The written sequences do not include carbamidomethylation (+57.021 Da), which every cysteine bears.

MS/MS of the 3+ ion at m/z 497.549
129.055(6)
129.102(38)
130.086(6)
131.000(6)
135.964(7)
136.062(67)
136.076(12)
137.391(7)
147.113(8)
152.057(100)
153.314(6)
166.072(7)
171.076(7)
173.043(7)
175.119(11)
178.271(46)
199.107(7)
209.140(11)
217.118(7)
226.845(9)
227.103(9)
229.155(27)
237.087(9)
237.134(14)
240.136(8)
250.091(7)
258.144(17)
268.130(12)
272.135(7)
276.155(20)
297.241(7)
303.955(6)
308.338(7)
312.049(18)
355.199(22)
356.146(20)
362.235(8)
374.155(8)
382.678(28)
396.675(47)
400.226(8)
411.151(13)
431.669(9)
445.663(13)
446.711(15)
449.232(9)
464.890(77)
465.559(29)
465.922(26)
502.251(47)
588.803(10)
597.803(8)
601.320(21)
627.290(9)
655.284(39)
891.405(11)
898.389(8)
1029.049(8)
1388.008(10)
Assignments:
129.102	y1-H2O
130.086	y1-NH3
136.076	immonium Y
147.113	y1
209.140	a2
237.134	b2
258.144	y2-H2O
276.155	y2
356.146	int(PEE)
396.675	b7-H3PO4++
445.663	b7++
464.890	prec-H3PO4+++
502.251	y4
601.320	y5
655.284	b6-H3PO4
891.405	b8-H3PO4
Potential peptides:
1) HVES[Phospho]GYHVPEEK - very high, 99%
Chemical formula: C62H92N17O24P
Residues the ladder does not order: H1-V2, E3-H7, P9-E10

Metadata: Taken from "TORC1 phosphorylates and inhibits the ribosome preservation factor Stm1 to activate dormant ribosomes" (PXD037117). Species in the dataset: Saccharomyces cerevisiae and Homo sapiens. The sample: extract: phosphopeptides (Fe(III)-IMAC enrichment). For these measurements the instrument was Orbitrap Fusion Lumos.